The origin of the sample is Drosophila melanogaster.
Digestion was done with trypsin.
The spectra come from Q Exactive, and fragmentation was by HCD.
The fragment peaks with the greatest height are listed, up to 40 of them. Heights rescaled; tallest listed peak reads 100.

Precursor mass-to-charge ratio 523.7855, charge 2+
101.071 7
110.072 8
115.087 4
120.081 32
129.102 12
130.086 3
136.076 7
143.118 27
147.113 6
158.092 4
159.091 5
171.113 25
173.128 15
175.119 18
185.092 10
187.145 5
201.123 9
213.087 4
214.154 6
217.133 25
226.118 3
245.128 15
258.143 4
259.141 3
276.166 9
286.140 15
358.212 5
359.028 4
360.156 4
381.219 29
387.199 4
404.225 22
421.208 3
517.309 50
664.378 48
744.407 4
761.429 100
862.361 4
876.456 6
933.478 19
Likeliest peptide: LGDPFLQTR
How sure: firm, 99%
Molecular formula: C47H75N13O14
Bond coverage: 8 of 8
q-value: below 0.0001
From protein: GH02722p (Dmel\CG12123, Q9W3F5)
Residues: 146-154
Protein's organism: Drosophila melanogaster
Fragment annotation:
mz,ion
101.071,imm Q
120.081,imm F
143.118,a2
158.092,y1-NH3
171.113,b2
175.119,y1
185.092,internal-DP-CO
213.087,internal-DP
217.133,internal-PF-CO
245.128,internal-PF
258.143,a3
259.141,y2-NH3
276.166,y2
286.140,b3
358.212,internal-PFL
360.156,internal-DPF
381.219,y6^2
387.199,y3-NH3
404.225,y3
517.309,y4
664.378,y5
744.407,y6-NH3
761.429,y6
876.456,y7
933.478,y8